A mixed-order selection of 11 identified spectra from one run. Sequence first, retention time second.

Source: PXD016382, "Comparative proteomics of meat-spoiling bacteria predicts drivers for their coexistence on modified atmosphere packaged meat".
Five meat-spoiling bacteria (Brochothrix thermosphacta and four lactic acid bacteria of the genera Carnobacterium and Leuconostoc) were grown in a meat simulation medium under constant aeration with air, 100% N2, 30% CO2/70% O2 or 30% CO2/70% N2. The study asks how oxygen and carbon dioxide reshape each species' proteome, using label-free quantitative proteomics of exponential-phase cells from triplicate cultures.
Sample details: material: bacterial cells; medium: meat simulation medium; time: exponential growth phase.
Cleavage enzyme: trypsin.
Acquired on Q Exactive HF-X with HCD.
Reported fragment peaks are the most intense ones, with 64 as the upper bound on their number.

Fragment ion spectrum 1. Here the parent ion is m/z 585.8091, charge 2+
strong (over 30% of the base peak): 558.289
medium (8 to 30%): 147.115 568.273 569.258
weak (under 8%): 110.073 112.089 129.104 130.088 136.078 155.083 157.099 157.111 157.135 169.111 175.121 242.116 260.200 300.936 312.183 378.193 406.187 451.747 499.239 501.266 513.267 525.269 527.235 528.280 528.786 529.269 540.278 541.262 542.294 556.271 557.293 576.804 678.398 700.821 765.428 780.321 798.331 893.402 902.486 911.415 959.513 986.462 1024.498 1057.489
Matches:
1. GGPGHSSSMIIK [near certain]
Fragment matches:
ion	m/z
imm H	110.07
y1-H2O	129.10
y1-NH3	130.09
y1	147.12
y2	260.20
a5	378.19
b5	406.19
y8 2+	451.75
y10 2+	528.79
y11 2+	557.29
parent-H2O 2+	576.80
y6	678.40
y7	765.43
b9-H2O	780.32
b9	798.33
b10-H2O	893.40
y8	902.49
b10	911.42
y9	959.51
b11	1024.50
Retention time: 30.0 min

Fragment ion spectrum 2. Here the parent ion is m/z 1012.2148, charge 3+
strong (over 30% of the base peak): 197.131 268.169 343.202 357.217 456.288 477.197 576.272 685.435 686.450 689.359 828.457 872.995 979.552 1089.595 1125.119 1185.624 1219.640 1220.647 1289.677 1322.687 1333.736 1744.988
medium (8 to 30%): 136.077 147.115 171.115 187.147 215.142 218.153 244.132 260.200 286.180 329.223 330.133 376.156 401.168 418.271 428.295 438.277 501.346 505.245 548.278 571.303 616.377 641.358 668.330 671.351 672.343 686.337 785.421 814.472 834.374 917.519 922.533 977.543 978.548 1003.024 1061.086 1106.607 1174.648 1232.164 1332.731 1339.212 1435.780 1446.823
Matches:
1. LTTAVNDAAGYNVPIVLHGGSGVPDDQILK [very likely]
2. LTATVNDAAGYNVPIVLHGGSGVPDDQILK [long shot]
Two adjacent residues could be the other way round.
Fragment matches, taking the likeliest candidate:
ion	m/z
imm Y	136.08
y1	147.12
y3 2+	187.15
b2-H2O	197.13
b2	215.14
int SGV	244.13
y2	260.20
y4	501.35
y5	616.38
y7	828.46
y17 2+	873.00
y18 2+	922.53
y19 2+	979.55
y20 2+	1061.09
y21 2+	1089.60
y22 2+	1125.12
y12	1185.62
y13	1322.69
y14	1435.78
y17	1744.99
Probably co-isolated: TPYDVLLNQYEPGLTVAK/2 at m/z 1011.05, with y2 218.15, y4 418.27, b5 576.27, y7 685.44, b6 689.36, y8 814.47, y9 977.54, y11 1219.64, y12 1332.73
Retention time: 56.5 min

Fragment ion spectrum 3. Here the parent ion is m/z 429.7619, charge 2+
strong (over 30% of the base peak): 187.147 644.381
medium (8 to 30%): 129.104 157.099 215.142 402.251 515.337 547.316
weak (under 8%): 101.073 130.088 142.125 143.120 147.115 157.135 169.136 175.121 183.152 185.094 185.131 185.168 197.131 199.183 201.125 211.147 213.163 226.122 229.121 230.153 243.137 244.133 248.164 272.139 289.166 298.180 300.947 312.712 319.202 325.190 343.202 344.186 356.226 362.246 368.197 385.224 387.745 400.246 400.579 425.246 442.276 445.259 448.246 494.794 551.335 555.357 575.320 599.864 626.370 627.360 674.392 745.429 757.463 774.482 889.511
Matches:
1. TIEILNR [near certain]
Fragment matches:
ion	m/z
y1	175.12
a2	187.15
b2-H2O	197.13
b2	215.14
int IE	243.14
y2-NH3	272.14
y2	289.17
b3	344.19
y3-NH3	385.22
y3	402.25
y4	515.34
y5-H2O	626.37
y5-NH3	627.36
y5	644.38
y6	757.46
Retention time: 41.5 min

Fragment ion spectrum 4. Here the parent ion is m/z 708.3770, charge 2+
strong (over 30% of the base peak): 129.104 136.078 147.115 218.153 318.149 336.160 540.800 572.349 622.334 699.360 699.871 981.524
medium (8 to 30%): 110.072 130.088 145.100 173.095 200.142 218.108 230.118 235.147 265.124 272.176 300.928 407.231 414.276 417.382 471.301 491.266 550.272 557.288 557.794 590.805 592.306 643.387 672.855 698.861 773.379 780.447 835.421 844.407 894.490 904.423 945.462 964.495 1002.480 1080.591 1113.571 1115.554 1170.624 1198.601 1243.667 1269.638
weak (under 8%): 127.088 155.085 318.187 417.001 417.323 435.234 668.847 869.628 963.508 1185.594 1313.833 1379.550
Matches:
1. ATYVSNHATGPVAK [near certain]
Fragment matches:
ion	m/z
imm H	110.07
y1-H2O	129.10
y1-NH3	130.09
imm Y	136.08
a2	145.10
y1	147.12
b2-H2O	155.09
b2	173.10
y2-H2O	200.14
y2	218.15
int ATG	230.12
int TY	265.12
b3-H2O	318.15
b3	336.16
y4	414.28
b4	435.23
y5	471.30
y10 2+	491.27
y11 2+	540.80
b11 2+	550.27
y6	572.35
b12-H2O 2+	590.81
y12 2+	622.33
y7	643.39
y13 2+	672.86
parent-NH3 2+	699.87
y8	780.45
b8	844.41
y9	894.49
b9	945.46
y10-H2O	963.51
y10-NH3	964.50
y10	981.52
b10	1002.48
y11	1080.59
b12	1198.60
y12	1243.67
b13	1269.64
Retention time: 27.2 min

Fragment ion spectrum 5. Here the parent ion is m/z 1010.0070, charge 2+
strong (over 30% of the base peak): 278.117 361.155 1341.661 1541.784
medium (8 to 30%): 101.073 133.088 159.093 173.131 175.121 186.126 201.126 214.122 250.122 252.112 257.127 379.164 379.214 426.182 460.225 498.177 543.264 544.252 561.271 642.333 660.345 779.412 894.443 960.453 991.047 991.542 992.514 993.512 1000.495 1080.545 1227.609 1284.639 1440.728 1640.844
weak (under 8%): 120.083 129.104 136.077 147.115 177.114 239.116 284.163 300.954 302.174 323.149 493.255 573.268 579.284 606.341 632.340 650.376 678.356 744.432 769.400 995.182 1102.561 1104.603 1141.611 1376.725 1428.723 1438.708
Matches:
1. NYTVTVGGFSVDETAVGFR [near certain]
Fragment matches:
ion	m/z
imm F	120.08
imm Y	136.08
int TV-CO	173.13
y1	175.12
int TV	201.13
int VGG	214.12
a2	250.12
b2	278.12
int TVT-H2O	284.16
int TVT	302.17
b3-H2O	361.16
b3	379.16
y3	379.21
b4-H2O	460.23
b5-H2O	561.27
b5	579.28
y6	650.38
b6-H2O	660.35
b6	678.36
y7	779.41
y8	894.44
y9	993.51
y10	1080.55
y11	1227.61
y12	1284.64
y13	1341.66
y14	1440.73
y15	1541.78
y16	1640.84
Retention time: 57.0 min

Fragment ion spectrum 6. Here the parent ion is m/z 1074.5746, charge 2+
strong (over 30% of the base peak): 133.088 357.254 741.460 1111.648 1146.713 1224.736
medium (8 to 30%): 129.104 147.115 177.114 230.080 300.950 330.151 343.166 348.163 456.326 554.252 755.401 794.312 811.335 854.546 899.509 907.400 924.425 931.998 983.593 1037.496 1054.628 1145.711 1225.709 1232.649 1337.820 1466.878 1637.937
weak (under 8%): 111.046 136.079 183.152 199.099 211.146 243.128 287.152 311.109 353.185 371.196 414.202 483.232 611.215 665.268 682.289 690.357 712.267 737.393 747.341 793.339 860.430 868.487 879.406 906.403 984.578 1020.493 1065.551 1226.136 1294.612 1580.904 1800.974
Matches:
1. VTM[+15.9949]YGNEILGAELPSTVPLK [very likely]
Fragment matches:
ion	m/z
y1-H2O	129.10
imm Y	136.08
y1	147.12
int LP-CO	183.15
int LP	211.15
int M[+15.9949]Y	311.11
b3-H2O	330.15
b3	348.16
y3	357.25
int LGAE	371.20
int GNEI	414.20
y4	456.33
b6-NH3	665.27
b6	682.29
y7	741.46
b7-CH4SO	747.34
b7-NH3	794.31
b7	811.34
y8	854.55
b8-CH4SO	860.43
b8-NH3	907.40
b8	924.43
y9	983.59
b9-NH3	1020.49
y10	1054.63
y11	1111.65
y12	1224.74
b12	1294.61
y13	1337.82
y15	1580.90
y16	1637.94
Retention time: 56.6 min

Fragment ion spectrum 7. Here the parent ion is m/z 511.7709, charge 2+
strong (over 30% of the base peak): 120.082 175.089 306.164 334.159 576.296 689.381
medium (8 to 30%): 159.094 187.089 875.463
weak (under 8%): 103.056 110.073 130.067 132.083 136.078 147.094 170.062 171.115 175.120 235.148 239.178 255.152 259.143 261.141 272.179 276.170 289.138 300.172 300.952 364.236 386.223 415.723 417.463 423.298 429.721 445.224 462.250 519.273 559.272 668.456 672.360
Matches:
1. FWLGGWTR [near certain]
Fragment matches:
ion	m/z
imm F	120.08
imm W	159.09
int LG	171.12
y1	175.12
y2-NH3	259.14
int WL-CO	272.18
y2	276.17
int WL	300.17
a2	306.16
b2	334.16
y7-NH3 2+	429.72
y3-NH3	445.22
y3	462.25
y4	519.27
y5-NH3	559.27
y5	576.30
y6-NH3	672.36
y6	689.38
y7	875.46
Retention time: 56.2 min

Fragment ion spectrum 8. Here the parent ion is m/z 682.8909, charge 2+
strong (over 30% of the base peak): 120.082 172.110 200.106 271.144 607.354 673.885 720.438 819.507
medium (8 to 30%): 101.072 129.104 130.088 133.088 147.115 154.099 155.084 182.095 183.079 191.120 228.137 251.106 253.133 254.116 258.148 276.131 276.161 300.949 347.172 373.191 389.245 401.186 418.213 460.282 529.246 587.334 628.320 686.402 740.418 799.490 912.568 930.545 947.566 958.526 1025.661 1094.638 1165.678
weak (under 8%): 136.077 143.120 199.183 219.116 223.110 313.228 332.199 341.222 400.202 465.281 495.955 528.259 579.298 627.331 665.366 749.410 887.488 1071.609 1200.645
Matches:
1. QAAFQVLFALEK [near certain]
Fragment matches:
ion	m/z
a1	101.07
imm F	120.08
y1-H2O	129.10
y1-NH3	130.09
y1	147.12
a2	172.11
b2-H2O	182.10
b2-NH3	183.08
int AF-CO	191.12
b2	200.11
int AF	219.12
int QV	228.14
b3-H2O	253.13
b3-NH3	254.12
y2-H2O	258.15
b3	271.14
y2	276.16
int LFA	332.20
int QVL	341.22
y3	389.25
b4-H2O	400.20
b4-NH3	401.19
b4	418.21
y4	460.28
y8-H2O 2+	465.28
b5-H2O	528.26
b5-NH3	529.25
y5	607.35
b6-H2O	627.33
b6-NH3	628.32
parent-H2O 2+	673.89
y6	720.44
b7-H2O	740.42
y7	819.51
b8-H2O	887.49
y8-NH3	930.55
y8	947.57
b9-H2O	958.53
b10-H2O	1071.61
y9	1094.64
y10	1165.68
b11-H2O	1200.65
Retention time: 61.0 min

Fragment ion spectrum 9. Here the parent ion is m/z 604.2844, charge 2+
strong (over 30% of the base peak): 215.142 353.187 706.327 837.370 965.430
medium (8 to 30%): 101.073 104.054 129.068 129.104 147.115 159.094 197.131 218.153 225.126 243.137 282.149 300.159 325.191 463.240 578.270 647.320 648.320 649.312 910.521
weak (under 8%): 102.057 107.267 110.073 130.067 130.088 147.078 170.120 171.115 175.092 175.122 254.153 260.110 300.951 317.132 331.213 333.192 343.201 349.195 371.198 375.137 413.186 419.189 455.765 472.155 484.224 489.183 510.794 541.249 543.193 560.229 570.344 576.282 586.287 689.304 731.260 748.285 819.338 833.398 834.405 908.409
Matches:
1. EIGAMGADNMAK [near certain]
Fragment matches:
ion	m/z
int GA-CO	101.07
a1	102.06
imm M	104.05
int GA	129.07
y1-H2O	129.10
y1-NH3	130.09
y1	147.12
int IG	171.12
a2	215.14
y2	218.15
b2-H2O	225.13
b2	243.14
int GAM	260.11
b3-H2O	282.15
b3	300.16
int NMA	317.13
a4	343.20
y3	349.20
b4-H2O	353.19
b4	371.20
int MGAD	375.14
y8 2+	419.19
y4	463.24
b5-H2O	484.22
b6-H2O	541.25
y5	578.27
y6	649.31
y7-NH3	689.30
y7	706.33
y8	837.37
y9	908.41
y10	965.43
Probably co-isolated: KENETVATTWANESAR/3 at m/z 602.97, with y1 175.12, y3 333.19, y5 576.28, y6 647.32, y7 833.40
Retention time: 35.7 min

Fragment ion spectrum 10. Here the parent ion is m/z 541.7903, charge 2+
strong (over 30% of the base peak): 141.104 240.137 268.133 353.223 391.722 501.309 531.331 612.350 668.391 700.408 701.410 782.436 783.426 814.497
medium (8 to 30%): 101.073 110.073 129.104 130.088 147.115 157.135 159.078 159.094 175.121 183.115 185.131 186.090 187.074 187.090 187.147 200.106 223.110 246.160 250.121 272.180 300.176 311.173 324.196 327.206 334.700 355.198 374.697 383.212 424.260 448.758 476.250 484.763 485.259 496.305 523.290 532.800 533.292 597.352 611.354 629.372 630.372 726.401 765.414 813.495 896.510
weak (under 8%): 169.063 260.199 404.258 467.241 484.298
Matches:
1. DALGETLHAR [near certain]
Fragment matches:
ion	m/z
imm H	110.07
a2	159.08
b2-H2O	169.06
y1	175.12
b2	187.07
y2	246.16
y7-H2O 2+	383.21
y8 2+	448.76
y4	496.31
y5	597.35
y6	726.40
y7-H2O	765.41
y7	783.43
y8	896.51
Retention time: 35.3 min

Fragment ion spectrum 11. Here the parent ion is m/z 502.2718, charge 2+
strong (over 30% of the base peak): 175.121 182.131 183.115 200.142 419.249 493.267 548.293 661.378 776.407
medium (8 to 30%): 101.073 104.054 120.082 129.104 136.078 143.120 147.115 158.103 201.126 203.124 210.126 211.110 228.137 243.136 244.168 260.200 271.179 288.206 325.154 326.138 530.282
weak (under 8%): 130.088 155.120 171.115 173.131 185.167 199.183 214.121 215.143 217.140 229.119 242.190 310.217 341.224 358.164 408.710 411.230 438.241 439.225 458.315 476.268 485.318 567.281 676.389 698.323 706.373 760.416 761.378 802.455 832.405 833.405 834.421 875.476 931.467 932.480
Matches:
1. QVDLEMLR [near certain]
Fragment matches:
ion	m/z
a1	101.07
imm M	104.05
y1	175.12
a2	200.14
int DL-CO	201.13
b2-H2O	210.13
b2-NH3	211.11
int LE-CO	215.14
b2	228.14
int DL	229.12
int LE	243.14
y2-NH3	271.18
y2	288.21
b3-H2O	325.15
b3-NH3	326.14
int DLE	358.16
y3	419.25
y7 2+	438.24
b4-NH3	439.23
parent-H2O 2+	493.27
y4-H2O	530.28
y4	548.29
b5-H2O	567.28
y5	661.38
b6-H2O	698.32
y6	776.41
y7	875.48
Retention time: 48.2 min